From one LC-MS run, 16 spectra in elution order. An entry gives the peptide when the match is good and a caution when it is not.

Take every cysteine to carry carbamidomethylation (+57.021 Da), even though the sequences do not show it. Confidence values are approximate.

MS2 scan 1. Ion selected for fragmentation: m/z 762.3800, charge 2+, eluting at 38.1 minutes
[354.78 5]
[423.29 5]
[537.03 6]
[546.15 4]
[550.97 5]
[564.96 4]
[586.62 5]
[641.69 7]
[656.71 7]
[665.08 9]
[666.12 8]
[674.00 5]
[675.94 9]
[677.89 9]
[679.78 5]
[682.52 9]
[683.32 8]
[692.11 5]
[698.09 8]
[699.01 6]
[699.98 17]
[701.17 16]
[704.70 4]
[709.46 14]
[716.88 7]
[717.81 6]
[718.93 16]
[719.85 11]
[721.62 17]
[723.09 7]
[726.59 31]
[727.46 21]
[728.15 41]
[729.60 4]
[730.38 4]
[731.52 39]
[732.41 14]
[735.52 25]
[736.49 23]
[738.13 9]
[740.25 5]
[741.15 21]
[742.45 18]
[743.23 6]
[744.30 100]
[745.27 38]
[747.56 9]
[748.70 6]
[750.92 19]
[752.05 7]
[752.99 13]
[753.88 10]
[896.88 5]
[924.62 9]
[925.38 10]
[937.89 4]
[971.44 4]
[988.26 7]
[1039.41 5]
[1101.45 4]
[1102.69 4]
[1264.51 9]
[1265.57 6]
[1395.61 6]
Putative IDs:
1. KNNQDCVEIYIK, 90%
Chemical formula: C65H106N18O22S
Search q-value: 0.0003
Peak labels: b6-H2O = 742.45, b10 = 1264.51, y6-NH3 = 747.56, y7 = 924.62, b8 = 988.26, b10 iso1 = 1265.57, y6-NH3 iso1 = 748.70, y11 = 1395.61, y3 = 423.29, y8 = 1039.41, b9 = 1101.45, b8-NH3 = 971.44

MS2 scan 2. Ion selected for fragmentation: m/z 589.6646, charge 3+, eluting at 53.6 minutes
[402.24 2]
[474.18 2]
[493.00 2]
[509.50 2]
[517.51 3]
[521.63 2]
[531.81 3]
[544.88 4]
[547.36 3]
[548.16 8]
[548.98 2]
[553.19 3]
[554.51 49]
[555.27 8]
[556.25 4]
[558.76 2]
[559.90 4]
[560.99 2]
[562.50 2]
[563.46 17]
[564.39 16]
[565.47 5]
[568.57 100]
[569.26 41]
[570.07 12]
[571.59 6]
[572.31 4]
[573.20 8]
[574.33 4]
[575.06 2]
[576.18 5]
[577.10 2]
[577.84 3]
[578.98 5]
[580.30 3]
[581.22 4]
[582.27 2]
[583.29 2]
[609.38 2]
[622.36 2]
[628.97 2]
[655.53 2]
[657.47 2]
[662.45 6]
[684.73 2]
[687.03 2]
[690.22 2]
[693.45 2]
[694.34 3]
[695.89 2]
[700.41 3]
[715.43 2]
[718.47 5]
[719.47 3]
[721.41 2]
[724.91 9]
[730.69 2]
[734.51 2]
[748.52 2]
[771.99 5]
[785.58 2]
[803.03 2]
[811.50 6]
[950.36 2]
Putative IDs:
1. RFAVFLSEVSENKLK, 85%
Chemical formula: C81H131N21O23
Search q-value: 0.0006
Peak labels: b10 2+ = 568.57, y6 = 718.47, y6-H2O = 700.41, y6 iso1 = 719.47, b4 = 474.18

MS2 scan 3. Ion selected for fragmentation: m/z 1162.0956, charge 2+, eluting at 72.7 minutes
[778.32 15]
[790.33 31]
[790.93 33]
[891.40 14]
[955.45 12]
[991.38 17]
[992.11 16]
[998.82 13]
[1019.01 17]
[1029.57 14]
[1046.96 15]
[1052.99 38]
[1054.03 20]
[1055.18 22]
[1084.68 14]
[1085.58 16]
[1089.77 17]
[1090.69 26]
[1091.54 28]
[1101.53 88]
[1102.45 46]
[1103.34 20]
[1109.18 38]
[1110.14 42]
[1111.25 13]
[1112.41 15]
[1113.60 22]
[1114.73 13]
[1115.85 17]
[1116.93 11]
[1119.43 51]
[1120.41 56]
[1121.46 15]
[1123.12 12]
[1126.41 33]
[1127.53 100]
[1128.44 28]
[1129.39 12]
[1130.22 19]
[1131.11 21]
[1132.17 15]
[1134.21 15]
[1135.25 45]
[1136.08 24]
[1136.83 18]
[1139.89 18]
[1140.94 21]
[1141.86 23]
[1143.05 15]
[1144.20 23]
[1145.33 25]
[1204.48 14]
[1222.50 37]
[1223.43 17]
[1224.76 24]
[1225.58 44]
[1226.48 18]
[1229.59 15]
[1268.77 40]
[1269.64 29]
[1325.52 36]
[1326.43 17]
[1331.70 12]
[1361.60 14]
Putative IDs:
1. LEVFLCCATQPIIESSTNIK, 65%
Peak labels: y10 = 1101.53, y10 iso1 = 1102.45, b10 = 1222.50, b10 iso1 = 1223.43, y7 = 778.32, y11 = 1229.59, b10-H2O = 1204.48, y8 = 891.40

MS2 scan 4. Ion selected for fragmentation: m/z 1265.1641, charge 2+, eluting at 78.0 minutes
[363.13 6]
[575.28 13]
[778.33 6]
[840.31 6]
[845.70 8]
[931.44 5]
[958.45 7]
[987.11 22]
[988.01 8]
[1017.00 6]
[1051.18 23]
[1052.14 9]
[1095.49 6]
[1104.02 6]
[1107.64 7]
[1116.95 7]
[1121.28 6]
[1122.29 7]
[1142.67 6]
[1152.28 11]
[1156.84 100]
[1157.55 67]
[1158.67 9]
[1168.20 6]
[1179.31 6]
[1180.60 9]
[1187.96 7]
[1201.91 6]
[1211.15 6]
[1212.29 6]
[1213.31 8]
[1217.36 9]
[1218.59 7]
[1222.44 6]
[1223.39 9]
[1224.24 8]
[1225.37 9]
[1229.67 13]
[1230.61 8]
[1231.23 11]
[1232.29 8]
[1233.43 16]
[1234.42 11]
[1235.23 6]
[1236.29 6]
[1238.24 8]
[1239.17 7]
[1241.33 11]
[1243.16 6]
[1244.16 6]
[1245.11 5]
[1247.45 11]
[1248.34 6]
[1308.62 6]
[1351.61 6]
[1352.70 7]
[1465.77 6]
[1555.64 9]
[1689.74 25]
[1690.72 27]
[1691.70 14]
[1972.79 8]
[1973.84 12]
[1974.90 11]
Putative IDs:
1. ITTIQGPEPGALQEYEQVLVSTR, 90%
Chemical formula: C111H181N29O38
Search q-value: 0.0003
Peak labels: y15 iso1 = 1690.72, y15 = 1689.74, y19 2+ = 1051.18, y18 2+ = 987.11, y5 = 575.28, y18 iso1 = 1973.84, y10 = 1223.39, y18 = 1972.79, y10 iso1 = 1224.24, y20 2+ = 1107.64, y17 2+ = 958.45, b8 = 840.31, y11 = 1351.61, y3 = 363.13, y8 = 931.44

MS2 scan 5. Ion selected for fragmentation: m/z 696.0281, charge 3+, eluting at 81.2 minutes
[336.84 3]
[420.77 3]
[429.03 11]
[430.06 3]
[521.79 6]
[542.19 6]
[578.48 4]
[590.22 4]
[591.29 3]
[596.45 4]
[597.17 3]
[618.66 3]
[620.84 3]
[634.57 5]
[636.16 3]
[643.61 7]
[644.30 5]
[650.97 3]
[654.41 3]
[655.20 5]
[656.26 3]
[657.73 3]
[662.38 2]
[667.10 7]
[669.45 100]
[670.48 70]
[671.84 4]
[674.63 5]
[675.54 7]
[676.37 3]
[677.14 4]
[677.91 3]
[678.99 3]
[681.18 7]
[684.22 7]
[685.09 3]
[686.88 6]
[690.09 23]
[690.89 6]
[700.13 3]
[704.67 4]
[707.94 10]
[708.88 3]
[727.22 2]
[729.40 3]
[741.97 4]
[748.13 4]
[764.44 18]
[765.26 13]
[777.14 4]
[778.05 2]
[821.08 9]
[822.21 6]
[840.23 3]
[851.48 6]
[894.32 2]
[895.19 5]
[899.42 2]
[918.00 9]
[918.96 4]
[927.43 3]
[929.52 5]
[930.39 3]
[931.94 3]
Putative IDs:
1. QGLM(ox)LLQMLSDLHVQESK, 99%
Chemical formula: C89H152N24O29S2
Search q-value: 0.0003
Peak labels: prec-H2O 3+ = 690.09, y13 2+ = 764.44, b4-NH3 = 429.03, y12 2+ = 707.94, y14 2+ = 821.08, b16-H2O 2+ = 918.00, y5 = 590.22, b4-NH3 iso1 = 430.06

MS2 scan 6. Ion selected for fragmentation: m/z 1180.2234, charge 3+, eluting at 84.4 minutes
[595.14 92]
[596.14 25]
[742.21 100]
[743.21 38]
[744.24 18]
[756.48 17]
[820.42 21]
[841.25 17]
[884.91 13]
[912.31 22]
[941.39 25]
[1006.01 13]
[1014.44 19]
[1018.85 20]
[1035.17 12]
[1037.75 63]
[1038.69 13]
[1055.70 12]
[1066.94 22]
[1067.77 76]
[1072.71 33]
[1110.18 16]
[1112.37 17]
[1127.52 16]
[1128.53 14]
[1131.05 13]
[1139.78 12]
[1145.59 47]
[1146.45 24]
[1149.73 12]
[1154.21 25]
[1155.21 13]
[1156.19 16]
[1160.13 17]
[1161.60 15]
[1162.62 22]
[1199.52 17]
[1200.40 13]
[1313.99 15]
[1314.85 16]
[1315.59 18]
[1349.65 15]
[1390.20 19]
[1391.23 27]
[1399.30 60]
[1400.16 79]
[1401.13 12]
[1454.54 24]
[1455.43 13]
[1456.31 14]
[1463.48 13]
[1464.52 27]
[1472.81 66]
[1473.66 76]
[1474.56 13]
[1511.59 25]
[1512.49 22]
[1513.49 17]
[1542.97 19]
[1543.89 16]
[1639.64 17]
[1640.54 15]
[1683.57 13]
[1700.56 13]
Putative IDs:
1. QHTVVDDAWFCNLITVQGPGTSAEAVFPCYR, 90%
Chemical formula: C157H232N42O48S2
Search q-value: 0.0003
Peak labels: y5 = 742.21, y4 = 595.14, b12 = 1473.66, b27 2+ = 1472.81, b26 2+ = 1399.30, y5 iso1 = 743.21, y4 iso1 = 596.14, y14 = 1511.59, b16-H2O 2+ = 941.39, y13 = 1454.54, y7 = 912.31, y14 iso1 = 1512.49, y15 2+ = 820.42, b17 2+ = 1014.44, b26-H2O 2+ = 1390.20, y6 = 841.25, y14 2+ = 756.48, y10 or b10 = 1199.52, y9 = 1112.37, y15 = 1639.64, b24 2+ = 1313.99, b21-H2O 2+ or y21-H2O 2+ = 1161.60, b25 2+ = 1349.65, y15 iso1 = 1640.54, b12 iso1 = 1474.56, y13 iso1 = 1455.43

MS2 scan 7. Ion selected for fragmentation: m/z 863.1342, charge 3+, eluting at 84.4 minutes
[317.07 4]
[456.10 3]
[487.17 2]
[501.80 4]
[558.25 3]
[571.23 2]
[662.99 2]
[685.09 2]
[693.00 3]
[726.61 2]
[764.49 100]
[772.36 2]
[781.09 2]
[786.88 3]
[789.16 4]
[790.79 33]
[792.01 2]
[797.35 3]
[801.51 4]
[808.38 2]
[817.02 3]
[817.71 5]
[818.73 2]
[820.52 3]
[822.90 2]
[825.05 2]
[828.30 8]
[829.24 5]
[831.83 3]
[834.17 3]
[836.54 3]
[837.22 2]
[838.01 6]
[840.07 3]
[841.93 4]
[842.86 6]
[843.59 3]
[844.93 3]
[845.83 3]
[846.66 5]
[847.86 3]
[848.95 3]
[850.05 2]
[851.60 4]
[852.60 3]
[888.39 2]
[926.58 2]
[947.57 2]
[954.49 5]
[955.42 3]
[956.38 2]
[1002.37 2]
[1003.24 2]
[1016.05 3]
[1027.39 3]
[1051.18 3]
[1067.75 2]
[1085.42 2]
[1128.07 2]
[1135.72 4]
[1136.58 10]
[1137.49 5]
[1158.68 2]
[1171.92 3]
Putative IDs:
1. AVSSAIAKLLGEIAQGNENYAGIAAR, 90%
Chemical formula: C112H187N33O37
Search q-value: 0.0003
Peak labels: b23 2+ = 1136.58, b10 = 954.49, y3 = 317.07, y6 = 558.25, b10 iso1 = 955.42

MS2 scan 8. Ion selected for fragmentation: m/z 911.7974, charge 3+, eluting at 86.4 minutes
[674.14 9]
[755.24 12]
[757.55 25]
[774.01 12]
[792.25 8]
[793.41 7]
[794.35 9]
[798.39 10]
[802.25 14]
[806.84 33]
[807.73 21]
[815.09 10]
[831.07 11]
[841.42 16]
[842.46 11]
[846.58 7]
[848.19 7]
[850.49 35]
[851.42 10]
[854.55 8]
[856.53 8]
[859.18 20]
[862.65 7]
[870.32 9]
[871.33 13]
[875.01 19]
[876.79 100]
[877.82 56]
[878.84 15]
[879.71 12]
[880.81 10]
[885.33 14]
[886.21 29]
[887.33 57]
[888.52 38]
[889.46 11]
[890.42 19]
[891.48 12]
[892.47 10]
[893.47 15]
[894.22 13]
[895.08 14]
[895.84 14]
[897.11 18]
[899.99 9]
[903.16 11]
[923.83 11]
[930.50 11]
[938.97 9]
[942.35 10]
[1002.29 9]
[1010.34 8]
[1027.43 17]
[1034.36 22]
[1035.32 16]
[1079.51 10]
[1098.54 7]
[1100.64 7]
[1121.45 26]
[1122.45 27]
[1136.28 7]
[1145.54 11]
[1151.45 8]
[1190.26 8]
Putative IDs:
1. NPDQRGDLLIEFDVSFPDVISAASK, 90%
Chemical formula: C121H189N31O41
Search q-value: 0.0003
Peak labels: y9 = 887.33, y9 iso1 = 888.52, b15 2+ = 850.49, b14 2+ or y15 2+ = 806.84, b10 = 1122.45, y11 = 1121.45, b13 2+ = 757.55, y10 = 1034.36, y10 iso1 = 1035.32, b16 2+ = 923.83, b19 2+ = 1079.51, b20 2+ = 1136.28

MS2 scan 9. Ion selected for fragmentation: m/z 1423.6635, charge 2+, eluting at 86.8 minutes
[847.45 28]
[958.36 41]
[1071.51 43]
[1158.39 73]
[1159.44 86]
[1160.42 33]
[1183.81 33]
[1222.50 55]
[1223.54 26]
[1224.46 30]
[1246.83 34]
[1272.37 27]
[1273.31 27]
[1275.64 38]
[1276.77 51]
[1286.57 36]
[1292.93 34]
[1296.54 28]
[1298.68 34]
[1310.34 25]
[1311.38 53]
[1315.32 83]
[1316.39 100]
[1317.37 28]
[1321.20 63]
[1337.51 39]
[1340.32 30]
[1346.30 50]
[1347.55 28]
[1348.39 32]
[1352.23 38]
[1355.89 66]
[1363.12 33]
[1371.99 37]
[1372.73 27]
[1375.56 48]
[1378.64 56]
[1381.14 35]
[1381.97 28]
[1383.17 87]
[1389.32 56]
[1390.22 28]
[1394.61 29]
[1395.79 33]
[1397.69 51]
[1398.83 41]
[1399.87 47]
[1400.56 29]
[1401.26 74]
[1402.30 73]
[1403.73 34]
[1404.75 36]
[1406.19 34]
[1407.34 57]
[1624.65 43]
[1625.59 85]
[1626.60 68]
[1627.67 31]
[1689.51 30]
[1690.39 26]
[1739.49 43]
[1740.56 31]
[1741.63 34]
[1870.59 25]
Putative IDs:
1. LELADYLCEDPQQLSLEDTFSTMK, 90%
Chemical formula: C123H192N28O45S2
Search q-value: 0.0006
Peak labels: y10 = 1158.39, b10 = 1222.50, y12 = 1399.87, y9 = 1071.51, y14 = 1624.65, y8 = 958.36, b10 iso1 = 1223.54

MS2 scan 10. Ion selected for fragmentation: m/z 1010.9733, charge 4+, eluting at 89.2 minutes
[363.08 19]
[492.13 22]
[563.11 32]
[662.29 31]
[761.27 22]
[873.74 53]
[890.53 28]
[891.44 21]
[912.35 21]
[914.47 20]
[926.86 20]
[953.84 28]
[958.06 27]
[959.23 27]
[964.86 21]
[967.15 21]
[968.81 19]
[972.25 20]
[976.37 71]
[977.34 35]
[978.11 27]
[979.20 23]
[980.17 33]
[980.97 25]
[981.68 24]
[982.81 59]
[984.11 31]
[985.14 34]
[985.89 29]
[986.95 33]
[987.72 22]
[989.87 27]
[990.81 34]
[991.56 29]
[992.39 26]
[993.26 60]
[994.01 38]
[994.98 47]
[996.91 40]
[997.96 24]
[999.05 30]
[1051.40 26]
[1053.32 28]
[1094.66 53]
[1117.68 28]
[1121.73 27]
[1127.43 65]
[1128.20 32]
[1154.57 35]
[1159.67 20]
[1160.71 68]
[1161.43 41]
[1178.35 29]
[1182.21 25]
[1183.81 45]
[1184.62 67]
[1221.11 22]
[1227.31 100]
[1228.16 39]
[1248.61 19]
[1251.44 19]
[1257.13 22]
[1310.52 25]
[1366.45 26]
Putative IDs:
1. KQEEATALEEDSTDWEKELQQELQEYEVVAESEK, 90%
Chemical formula: C172H266N42O70
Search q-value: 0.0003
Peak labels: b28 3+ = 1127.43, b22 3+ = 873.74, b25 3+ = 996.91, y19 2+ = 1154.57, y5 = 563.11, y6 = 662.29, y8 = 890.53, y9 = 1053.32, b26 3+ or b18-H2O 2+ = 1051.40, b23 2+ = 1366.45, y11 = 1310.52, y7 = 761.27, y4 = 492.13, y3 = 363.08

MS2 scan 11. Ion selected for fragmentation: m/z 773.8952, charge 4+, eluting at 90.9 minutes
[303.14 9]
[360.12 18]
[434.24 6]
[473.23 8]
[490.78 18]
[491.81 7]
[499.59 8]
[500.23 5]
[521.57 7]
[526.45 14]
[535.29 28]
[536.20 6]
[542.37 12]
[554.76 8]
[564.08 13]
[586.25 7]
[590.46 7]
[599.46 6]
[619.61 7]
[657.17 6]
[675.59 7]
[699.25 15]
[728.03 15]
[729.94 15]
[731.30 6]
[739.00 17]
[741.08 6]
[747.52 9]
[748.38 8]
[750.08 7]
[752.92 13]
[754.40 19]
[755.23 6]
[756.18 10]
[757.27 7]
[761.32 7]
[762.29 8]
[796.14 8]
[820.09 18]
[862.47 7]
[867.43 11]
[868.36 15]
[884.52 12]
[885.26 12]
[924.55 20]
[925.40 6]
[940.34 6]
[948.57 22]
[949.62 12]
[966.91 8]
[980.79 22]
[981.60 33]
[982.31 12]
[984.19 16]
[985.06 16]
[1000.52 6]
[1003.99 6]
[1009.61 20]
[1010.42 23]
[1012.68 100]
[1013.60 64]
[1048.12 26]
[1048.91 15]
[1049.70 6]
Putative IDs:
1. EHEAFLASLAGAQEDFNYLLELDKQIK, 90%
Chemical formula: C140H214N34O45
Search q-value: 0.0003
Peak labels: y17 2+ = 1012.68, b10 2+ = 535.29, y18 2+ = 1048.12, y15 2+ = 948.57, y13 2+ = 820.09, y16 2+ = 984.19, y18 3+ or a6 = 699.25, b14 2+ = 728.03, b11 2+ = 564.08, y14 2+ = 884.52, b8-H2O = 867.43, b12 2+ = 599.46

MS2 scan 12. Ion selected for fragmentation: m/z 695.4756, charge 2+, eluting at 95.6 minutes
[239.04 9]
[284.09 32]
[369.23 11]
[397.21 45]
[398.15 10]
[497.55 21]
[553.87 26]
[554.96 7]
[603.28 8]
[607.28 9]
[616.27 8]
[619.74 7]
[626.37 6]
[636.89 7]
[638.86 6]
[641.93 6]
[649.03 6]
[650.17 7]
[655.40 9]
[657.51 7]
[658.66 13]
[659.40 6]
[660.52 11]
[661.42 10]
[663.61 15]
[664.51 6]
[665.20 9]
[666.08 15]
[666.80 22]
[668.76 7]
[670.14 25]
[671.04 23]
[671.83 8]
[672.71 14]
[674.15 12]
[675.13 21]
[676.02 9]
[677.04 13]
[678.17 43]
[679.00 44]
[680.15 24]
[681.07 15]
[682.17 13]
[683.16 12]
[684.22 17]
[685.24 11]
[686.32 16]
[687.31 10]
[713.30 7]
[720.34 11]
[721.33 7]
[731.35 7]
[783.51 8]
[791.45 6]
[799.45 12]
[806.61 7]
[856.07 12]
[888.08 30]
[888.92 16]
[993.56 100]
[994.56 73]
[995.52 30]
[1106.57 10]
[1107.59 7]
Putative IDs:
1. ALVLPLLPLLLSK, 90%
Chemical formula: C69H124N14O15
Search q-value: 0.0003
Peak labels: y9 = 993.56, y9 iso1 = 994.56, b4 = 397.21, b3 = 284.09, y10 2+ = 553.87, y6 = 670.14, y9 2+ = 497.55, prec-H2O 2+ = 686.32, b8-H2O = 799.45, b7 = 720.34, a4 = 369.23, y10 = 1106.57, b4 iso1 = 398.15, b6 = 607.28, y7 = 783.51, y11 2+ = 603.28, y10 iso1 = 1107.59, b7 iso1 = 721.33

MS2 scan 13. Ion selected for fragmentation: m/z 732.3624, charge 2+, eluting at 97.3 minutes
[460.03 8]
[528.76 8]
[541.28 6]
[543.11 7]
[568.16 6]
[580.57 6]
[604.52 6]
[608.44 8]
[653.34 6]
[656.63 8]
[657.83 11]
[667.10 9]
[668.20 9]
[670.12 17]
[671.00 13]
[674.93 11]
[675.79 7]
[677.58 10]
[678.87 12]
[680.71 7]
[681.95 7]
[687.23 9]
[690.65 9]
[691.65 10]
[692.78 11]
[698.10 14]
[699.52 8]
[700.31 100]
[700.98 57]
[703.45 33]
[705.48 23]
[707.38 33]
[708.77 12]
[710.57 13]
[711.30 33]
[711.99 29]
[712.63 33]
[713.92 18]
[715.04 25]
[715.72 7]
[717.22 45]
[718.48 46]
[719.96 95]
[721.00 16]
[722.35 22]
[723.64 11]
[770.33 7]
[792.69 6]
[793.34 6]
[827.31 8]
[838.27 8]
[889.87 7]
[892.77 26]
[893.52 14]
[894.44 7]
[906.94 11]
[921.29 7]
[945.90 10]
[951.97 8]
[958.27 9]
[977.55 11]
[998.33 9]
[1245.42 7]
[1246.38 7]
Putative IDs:
1. DQWLQDAFQISL, 90%
Chemical formula: C67H98N16O21
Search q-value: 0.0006
Peak labels: prec-H2O 2+ = 723.64, b10 = 1245.42, b4 = 543.11, b10 iso1 = 1246.38, y7 = 793.34, b5-H2O = 653.34

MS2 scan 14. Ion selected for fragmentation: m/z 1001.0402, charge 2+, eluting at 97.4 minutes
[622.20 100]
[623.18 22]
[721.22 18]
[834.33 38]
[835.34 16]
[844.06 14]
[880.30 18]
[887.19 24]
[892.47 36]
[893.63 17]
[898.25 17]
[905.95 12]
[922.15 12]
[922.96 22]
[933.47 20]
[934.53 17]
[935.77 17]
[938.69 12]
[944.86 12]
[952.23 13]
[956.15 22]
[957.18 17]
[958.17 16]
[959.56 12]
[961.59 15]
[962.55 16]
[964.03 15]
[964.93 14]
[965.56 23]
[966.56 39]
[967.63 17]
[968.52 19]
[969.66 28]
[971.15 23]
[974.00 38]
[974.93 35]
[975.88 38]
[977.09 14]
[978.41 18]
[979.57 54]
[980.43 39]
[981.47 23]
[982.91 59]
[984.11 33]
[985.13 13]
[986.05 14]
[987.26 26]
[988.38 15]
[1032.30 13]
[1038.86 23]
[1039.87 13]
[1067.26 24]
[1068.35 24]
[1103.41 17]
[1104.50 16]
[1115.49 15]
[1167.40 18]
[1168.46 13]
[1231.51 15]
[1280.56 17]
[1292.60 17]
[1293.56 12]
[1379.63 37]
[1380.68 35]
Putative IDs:
1. AEVEDLLQGLVLVSLCSR, 90%
Chemical formula: C86H149N23O29S
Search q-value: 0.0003
Peak labels: y5 = 622.20, y7 = 834.33, b13 = 1379.63, b13 iso1 = 1380.68, b10 = 1068.35, y17 2+ = 965.56, y5 iso1 = 623.18, y8 = 933.47, b8-H2O = 880.30, b11 = 1167.40, y6 = 721.22, b12 = 1280.56, b8 = 898.25, y10 = 1103.41, y7 iso1 = 835.34, y11 = 1231.51, b11 iso1 = 1168.46

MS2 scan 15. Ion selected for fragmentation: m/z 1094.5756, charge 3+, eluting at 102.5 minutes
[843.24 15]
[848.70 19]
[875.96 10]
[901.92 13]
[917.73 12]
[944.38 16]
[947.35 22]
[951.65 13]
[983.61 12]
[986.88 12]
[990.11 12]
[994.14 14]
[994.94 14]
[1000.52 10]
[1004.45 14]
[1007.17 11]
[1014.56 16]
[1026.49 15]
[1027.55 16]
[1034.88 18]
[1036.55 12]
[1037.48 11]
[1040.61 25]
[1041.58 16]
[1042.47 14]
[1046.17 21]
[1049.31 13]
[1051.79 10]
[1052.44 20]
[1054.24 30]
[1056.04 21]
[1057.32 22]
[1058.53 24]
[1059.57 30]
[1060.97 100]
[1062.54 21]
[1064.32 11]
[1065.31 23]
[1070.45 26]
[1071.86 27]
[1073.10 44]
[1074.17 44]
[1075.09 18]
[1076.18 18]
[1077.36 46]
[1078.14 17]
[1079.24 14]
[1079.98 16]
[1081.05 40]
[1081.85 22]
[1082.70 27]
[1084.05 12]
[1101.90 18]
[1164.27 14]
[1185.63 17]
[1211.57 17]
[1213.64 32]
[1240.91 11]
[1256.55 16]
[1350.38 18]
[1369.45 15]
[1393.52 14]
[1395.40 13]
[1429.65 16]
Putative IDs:
1. LPSQASSSVGAGSAAELVYHLAGALGTELQGLAR, 90%
Chemical formula: C142H233N41O48
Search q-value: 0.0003
Peak labels: y21 2+ = 1077.36, y25 2+ = 1213.64, y12 = 1185.63, y13 = 1256.55, y9 = 944.38, y29 2+ = 1393.52, b22 2+ = 1049.31

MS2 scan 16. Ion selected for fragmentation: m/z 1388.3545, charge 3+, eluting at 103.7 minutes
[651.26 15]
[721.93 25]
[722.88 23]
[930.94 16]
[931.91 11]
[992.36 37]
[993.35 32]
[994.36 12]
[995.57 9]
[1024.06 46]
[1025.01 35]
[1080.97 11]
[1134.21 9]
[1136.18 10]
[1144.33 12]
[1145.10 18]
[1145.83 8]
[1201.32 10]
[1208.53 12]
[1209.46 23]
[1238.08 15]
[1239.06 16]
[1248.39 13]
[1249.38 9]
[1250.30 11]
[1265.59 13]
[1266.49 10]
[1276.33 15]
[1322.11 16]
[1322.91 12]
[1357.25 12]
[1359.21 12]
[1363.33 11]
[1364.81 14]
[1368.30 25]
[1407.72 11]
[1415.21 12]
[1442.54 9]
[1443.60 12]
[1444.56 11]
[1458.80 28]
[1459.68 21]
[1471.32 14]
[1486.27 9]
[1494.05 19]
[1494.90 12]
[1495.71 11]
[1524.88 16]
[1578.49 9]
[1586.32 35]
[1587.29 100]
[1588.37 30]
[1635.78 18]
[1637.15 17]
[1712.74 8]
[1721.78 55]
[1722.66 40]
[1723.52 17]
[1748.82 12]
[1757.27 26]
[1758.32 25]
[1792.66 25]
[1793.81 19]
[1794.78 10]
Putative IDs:
1. (pyro)-QNLLQAAGNVGQASGELLQQIGESDTDPHFQDVLM(ox)QLAK, 90%
Chemical formula: C178H284N50O63S
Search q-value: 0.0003
Peak labels: y32 2+ = 1721.78, y18 2+ = 1024.06, b10 = 992.36, y29 2+ = 1586.32, y33 2+ = 1757.27, y34 2+ = 1792.66, y12 2+ = 721.93, y27 2+ = 1494.05, y30 2+ = 1635.78, y16 2+ = 930.94, y35 3+ = 1238.08, b6 = 651.26, b13 = 1248.39, y20 2+ = 1144.33, y10 or y21 2+ = 1208.53, y12 = 1442.54, b13 iso1 = 1249.38

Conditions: Cleaved with trypsin. Fragmentation method: CID. Fragment masses are of low resolution, good to about 0.5 m/z.